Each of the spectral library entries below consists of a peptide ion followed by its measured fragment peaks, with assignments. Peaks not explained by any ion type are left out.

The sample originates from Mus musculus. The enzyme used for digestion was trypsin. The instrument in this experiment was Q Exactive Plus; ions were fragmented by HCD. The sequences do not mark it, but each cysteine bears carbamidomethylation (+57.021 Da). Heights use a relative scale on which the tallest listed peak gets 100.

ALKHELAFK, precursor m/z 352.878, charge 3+
84.04 7 imm(E-H2O)
84.08 57 imm(K-NH3)
86.10 100 imm(L/I)
102.05 7 imm(E)
110.07 12 imm(H)
120.08 36 imm(F)
129.10 62 y1-H2O
130.09 24 y1-NH3
147.11 35 y1
157.13 24 a2
185.13 6 b2
294.18 9 y2
365.22 7 y3
436.75 5 y7 2+
451.23 5 int. HELA
607.35 6 y5
744.40 8 y6
Confidence: confident

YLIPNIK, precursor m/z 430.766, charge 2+
70.07 14 imm(P)
84.08 8 imm(K-NH3)
86.10 60 imm(L/I)
129.10 8 y1-H2O
130.09 5 y1-NH3
136.08 100 imm(Y)
147.11 8 y1
212.10 18 int. PN
249.16 61 a2
260.20 7 y2
277.15 21 b2
325.19 14 int. IPN
374.24 7 y3
438.27 5 int. LIPN
471.29 56 y4
584.38 27 y5
697.46 7 y6
Confidence: confident